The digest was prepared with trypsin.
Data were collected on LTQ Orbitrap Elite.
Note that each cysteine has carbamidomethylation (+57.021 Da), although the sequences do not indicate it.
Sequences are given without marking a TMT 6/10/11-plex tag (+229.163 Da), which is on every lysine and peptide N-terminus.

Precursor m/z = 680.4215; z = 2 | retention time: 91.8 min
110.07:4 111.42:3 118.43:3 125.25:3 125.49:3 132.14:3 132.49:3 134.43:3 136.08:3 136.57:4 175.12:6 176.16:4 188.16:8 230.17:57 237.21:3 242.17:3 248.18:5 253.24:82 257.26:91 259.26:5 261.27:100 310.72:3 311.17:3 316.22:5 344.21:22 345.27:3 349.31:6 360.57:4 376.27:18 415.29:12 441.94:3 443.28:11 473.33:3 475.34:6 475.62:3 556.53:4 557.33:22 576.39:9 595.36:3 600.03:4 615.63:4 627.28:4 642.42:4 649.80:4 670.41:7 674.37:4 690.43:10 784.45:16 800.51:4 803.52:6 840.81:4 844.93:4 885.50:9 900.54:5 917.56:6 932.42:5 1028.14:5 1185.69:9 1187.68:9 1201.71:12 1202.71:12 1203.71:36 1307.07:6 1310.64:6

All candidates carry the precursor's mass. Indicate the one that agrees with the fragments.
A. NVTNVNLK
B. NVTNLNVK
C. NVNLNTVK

Answer: C
b and y ions that find a matching peak: 4 for A, 6 for B and 12 for C.

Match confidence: very high
Peaks accounted for:
cleaved tag 230.17
a1 316.22
b1 344.21
y1 376.27
a2 415.29
b2 443.28
y2 475.34
b3 557.33
y3 576.39
a4 642.42
b4 670.41
y4 690.43
b5 784.45
y5 803.52
b6 885.50
y6-NH3 900.54
y6 917.56